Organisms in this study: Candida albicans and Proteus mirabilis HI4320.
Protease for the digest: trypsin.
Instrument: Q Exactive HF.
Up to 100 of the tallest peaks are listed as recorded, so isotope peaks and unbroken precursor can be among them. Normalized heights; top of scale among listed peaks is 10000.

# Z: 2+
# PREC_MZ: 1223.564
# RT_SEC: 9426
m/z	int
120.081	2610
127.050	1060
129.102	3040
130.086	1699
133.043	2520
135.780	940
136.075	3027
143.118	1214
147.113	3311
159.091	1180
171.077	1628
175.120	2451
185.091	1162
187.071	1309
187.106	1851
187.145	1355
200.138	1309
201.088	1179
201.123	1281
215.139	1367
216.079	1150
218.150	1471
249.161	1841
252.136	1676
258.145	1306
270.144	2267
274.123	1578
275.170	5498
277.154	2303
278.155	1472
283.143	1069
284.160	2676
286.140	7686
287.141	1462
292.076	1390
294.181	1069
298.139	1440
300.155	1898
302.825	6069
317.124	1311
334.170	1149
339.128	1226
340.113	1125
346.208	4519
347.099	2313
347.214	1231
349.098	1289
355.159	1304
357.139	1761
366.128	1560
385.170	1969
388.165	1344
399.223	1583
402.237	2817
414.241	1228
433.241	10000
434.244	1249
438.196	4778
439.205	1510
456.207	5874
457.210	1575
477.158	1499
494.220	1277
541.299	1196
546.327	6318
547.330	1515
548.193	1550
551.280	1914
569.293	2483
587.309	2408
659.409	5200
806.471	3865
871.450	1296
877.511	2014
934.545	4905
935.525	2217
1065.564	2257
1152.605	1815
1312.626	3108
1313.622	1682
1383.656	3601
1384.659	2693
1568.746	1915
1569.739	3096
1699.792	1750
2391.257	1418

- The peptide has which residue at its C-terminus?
  Lysine, written K.

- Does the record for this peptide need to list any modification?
  Yes, the following: carbamidomethylation on C7 and carbamidomethylation on C12.

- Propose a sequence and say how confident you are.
  ADVSTIC[Carbamidomethyl]MGQAC[Carbamidomethyl]SMGAFLLSAGAK
Chance of being right: 0.99

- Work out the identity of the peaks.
  147.113 = y1 +K, 218.150 = y2 +A, 275.170 = y3 +G, 346.208 = y4 +A, 433.241 = y5 +S, 546.327 = y6 +L, 659.409 = y7 +L, 806.471 = y8 +F, 877.511 = y9 +A, 934.545 = y10 +G, 1065.564 = y11 +M, 1152.605 = y12 +S, 1312.626 = y13 +C[Carbamidomethyl], 1383.656 = y14 +A, 1568.746 = y16 +GQ, 1699.792 = y17 +M, 187.071 = b2 +AD, 286.140 = b3 +V, 587.309 = b6 +STI, 129.102 = y1-H2O, 130.086 = y1-NH3, 200.138 = y2-H2O, 201.123 = y2-NH3, 355.159 = b4-H2O, 456.207 = b5-H2O, 569.293 = b6-H2O, 258.145 = a3, 187.106 = int(VS), 187.145 = int(TI-CO), 215.139 = int(TI), 274.123 = int(IC[Carbamidomethyl]), 292.076 = int(C[Carbamidomethyl]M), 317.124 = int(MGQ), 349.098 = int(C[Carbamidomethyl]MG), 388.165 = int(MGQA), 477.158 = int(C[Carbamidomethyl]MGQ), 120.081 = F immonium, 133.043 = C(cam) immonium, 287.141 = b3 isotope, 347.214 = y4 isotope, 434.244 = y5 isotope, 457.210 = b5-H2O isotope, 547.330 = y6 isotope, 1313.622 = y13 isotope, 1384.659 = y14 isotope, 1569.739 = y16 isotope